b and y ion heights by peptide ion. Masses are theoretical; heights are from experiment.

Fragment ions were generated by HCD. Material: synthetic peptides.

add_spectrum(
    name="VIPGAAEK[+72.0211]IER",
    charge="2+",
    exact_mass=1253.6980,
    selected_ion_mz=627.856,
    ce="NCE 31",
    mz=[175.119, 213.160, 304.162, 417.246, 438.271, 473.254, 521.780, 617.362, 746.404, 817.441, 888.479, 945.500, 951.551, 1042.553],
    i=[40, 9, 3, 4, 1, 2, 100, 9, 8, 8, 11, 23, 1, 33],
    annotation=["y1", "b2", "y2", "y3", "b5", "y8(2+)", "y9(2+)", "y4", "y5", "y6", "y7", "y8", "b9", "y9"]
)

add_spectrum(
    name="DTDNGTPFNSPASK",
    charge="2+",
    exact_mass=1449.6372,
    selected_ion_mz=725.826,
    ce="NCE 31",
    mz=[147.113, 217.082, 234.145, 305.182, 332.109, 402.235, 424.219, 446.152, 489.267, 503.173, 603.310, 604.221, 617.789, 750.378, 847.431, 948.479, 1005.500, 1119.543, 1217.507, 1234.570],
    i=[39, 14, 18, 4, 2, 51, 13, 3, 18, 6, 17, 5, 3, 2, 100, 7, 11, 1, 1, 2],
    annotation=["y1", "b2", "y2", "y3", "b3", "y4", "y8(2+)", "b4", "y5", "b5", "y6", "b6", "y12(2+)", "y7", "y8", "y9", "y10", "y11", "b12", "y12"]
)

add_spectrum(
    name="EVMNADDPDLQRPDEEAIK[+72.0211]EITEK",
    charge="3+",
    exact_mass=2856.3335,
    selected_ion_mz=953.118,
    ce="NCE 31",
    mz=[147.113, 229.118, 276.155, 360.159, 377.203, 474.202, 490.287, 545.239, 619.330, 660.266, 741.338, 775.293, 815.420, 819.446, 879.449, 932.530, 935.991, 963.413, 993.505, 1003.567, 1042.031, 1099.545, 1132.610, 1157.058, 1192.577, 1228.515, 1241.076, 1249.598, 1261.652, 1291.600, 1315.119, 1473.732, 1725.738],
    i=[18, 53, 10, 4, 35, 3, 15, 4, 11, 3, 1, 1, 3, 15, 6, 1, 10, 1, 2, 6, 100, 30, 4, 27, 20, 1, 11, 21, 3, 1, 15, 5, 1],
    annotation=["y1", "b2", "y2", "b3", "y3", "b4", "y4", "b5", "y5", "b6", "b13(2+)", "b7", "y13(2+)", "y6", "y14(2+)", "y7", "y15(2+)", "b17(2+)", "y16(2+)", "y8", "y17(2+)", "y18(2+)", "y9", "y19(2+)", "y20(2+)", "b11", "b21(2+)", "y21(2+)", "y10", "b22(2+)", "y22(2+)", "y12", "b15"]
)

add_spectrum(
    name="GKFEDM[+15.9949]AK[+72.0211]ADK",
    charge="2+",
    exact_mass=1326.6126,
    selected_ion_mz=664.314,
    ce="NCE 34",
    mz=[147.113, 186.124, 262.140, 333.177, 333.192, 398.171, 462.235, 533.293, 571.755, 577.262, 604.330, 635.803, 724.297, 751.365, 795.334, 866.392, 995.435, 995.450, 1066.487, 1142.503, 1181.514],
    i=[26, 100, 28, 29, 29, 1, 13, 28, 4, 16, 22, 7, 2, 26, 5, 42, 62, 62, 5, 88, 8],
    annotation=["y1", "b2", "y2", "y3", "b3", "b7(2+)", "b4", "y4", "y9(2+)", "b5", "y5", "y10(2+)", "b6", "y6", "b7", "y7", "y8", "b8", "b9", "y9", "b10"]
)

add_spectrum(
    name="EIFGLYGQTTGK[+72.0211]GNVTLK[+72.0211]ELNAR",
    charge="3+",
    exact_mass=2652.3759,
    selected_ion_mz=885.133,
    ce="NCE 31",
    mz=[175.119, 243.134, 246.156, 360.199, 390.202, 401.725, 447.224, 458.267, 473.283, 508.790, 560.308, 602.326, 684.346, 712.856, 723.371, 743.915, 772.426, 780.393, 802.442, 819.412, 908.451, 915.526, 926.478, 937.503, 1009.499, 1016.573, 1026.536, 1110.547, 1115.642, 1206.132, 1229.685, 1286.706, 1367.684, 1424.706, 1486.822, 1543.844, 1637.817, 1644.891, 1745.939],
    i=[26, 34, 19, 36, 5, 13, 36, 11, 30, 2, 14, 58, 6, 1, 14, 2, 2, 5, 73, 1, 4, 40, 2, 1, 4, 100, 5, 1, 17, 3, 7, 31, 2, 2, 2, 6, 3, 2, 1],
    annotation=["y1", "b2", "y2", "y3", "b3", "y6(2+)", "b4", "y7(2+)", "y4", "y8(2+)", "b5", "y5", "b12(2+)", "b13(2+)", "b6", "y12(2+)", "y13(2+)", "b7", "y6", "b15(2+)", "b8", "y7", "b17(2+)", "y16(2+)", "b9", "y8", "b18(2+)", "b10", "y9", "y21(2+)", "y10", "y11", "b12", "b13", "y12", "y13", "b15", "y14", "y15"]
)

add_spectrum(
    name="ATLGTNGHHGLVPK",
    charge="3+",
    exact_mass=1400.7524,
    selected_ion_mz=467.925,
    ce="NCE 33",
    mz=[147.113, 173.092, 244.166, 325.703, 343.234, 394.232, 422.743, 445.217, 513.340, 530.270, 650.398, 752.369, 787.457, 844.479, 889.427],
    i=[24, 18, 100, 1, 4, 2, 3, 1, 6, 2, 8, 1, 2, 2, 5],
    annotation=["y1", "b2", "y2", "y6(2+)", "y3", "y7(2+)", "y8(2+)", "b9(2+)", "y5", "b11(2+)", "y6", "b8", "y7", "y8", "b9"]
)

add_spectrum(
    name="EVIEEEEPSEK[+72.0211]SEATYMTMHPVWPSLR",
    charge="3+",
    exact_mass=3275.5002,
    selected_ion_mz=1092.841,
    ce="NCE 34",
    mz=[175.119, 229.118, 342.202, 472.288, 600.288, 658.367, 729.330, 757.436, 854.488, 953.453, 991.547, 1042.458, 1122.588, 1210.075, 1223.635, 1354.676, 1517.739, 1618.787, 1689.824],
    i=[27, 37, 6, 52, 11, 15, 8, 8, 100, 8, 25, 10, 12, 26, 19, 19, 11, 9, 8],
    annotation=["y1", "b2", "b3", "y4", "b5", "y5", "b6", "y6", "y7", "y16(2+)", "y8", "b9", "y9", "y20(2+)", "y10", "y11", "y12", "y13", "y14"]
)

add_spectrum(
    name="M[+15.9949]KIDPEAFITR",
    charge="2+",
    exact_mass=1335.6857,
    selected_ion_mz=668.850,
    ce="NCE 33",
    mz=[175.119, 276.138, 276.167, 304.182, 389.222, 389.251, 417.229, 504.249, 536.319, 595.332, 607.356, 736.399, 833.452, 948.479, 1061.563, 1189.658],
    i=[9, 24, 2, 1, 17, 2, 2, 10, 3, 3, 9, 2, 100, 41, 36, 3],
    annotation=["y1", "b2", "y2", "y5(2+)", "b3", "y3", "y7(2+)", "b4", "y4", "y10(2+)", "y5", "y6", "y7", "y8", "y9", "y10"]
)

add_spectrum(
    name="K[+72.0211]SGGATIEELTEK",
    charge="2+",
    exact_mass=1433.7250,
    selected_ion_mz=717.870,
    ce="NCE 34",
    mz=[147.113, 276.155, 288.155, 345.177, 377.203, 490.287, 619.330, 687.367, 748.372, 861.456, 1058.536, 1147.584, 1234.616],
    i=[64, 17, 100, 51, 27, 16, 13, 18, 18, 18, 35, 64, 84],
    annotation=["y1", "y2", "b2", "b3", "y3", "y4", "y5", "b7", "y6", "y7", "b10", "y11", "y12"]
)